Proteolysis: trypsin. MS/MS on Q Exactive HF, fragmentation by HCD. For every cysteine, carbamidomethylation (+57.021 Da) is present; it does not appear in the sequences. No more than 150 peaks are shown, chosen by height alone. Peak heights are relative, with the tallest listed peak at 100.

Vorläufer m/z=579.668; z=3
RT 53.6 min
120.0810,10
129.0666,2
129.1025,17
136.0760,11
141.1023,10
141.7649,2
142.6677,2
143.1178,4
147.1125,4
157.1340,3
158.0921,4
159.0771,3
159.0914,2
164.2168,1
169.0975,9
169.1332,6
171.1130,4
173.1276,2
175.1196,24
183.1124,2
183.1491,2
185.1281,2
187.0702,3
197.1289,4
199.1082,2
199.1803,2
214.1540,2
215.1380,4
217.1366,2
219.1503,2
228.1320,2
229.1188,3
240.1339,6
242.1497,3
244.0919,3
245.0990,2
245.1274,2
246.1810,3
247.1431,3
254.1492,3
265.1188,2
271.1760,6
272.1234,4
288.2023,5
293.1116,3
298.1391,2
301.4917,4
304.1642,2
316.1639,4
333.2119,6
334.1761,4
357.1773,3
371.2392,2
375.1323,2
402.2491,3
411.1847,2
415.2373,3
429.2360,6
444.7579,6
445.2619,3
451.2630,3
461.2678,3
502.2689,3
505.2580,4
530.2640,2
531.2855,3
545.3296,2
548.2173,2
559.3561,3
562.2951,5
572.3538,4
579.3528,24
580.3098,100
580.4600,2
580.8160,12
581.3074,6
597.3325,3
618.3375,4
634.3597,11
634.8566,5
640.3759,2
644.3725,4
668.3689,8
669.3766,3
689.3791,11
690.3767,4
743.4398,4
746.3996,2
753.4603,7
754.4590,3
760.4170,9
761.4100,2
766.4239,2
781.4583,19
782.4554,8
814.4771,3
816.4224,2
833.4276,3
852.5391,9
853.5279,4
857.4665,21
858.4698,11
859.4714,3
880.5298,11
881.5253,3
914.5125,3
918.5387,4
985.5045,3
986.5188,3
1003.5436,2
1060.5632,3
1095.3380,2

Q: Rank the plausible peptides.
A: ITRPEALVPAALQAMR
Conf.: very strong, 99%

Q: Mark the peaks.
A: y1 +R at 175.1196, y4 +QAM at 505.2580, y5 +L at 618.3375, y6 +A at 689.3791, y7 +A at 760.4170, y8 +P at 857.4665, y8(2+) at 429.2360, b2 +IT at 215.1380, b3 +R at 371.2392, b5 +PE at 597.3325, b6 +A at 668.3689, b7 +L at 781.4583, b8 +V at 880.5298, y1-NH3 at 158.0921, b2-H2O at 197.1289, b4-NH3 at 451.2630, a6 at 640.3759, a7 at 753.4603, int(PAA) at 240.1339, int(PEA) at 298.1391, b6+i at 669.3766, y6+i at 690.3767, a7+i at 754.4590, b7+i at 782.4554, y8+i at 858.4698, y8+2i at 859.4714, b8+i at 881.5253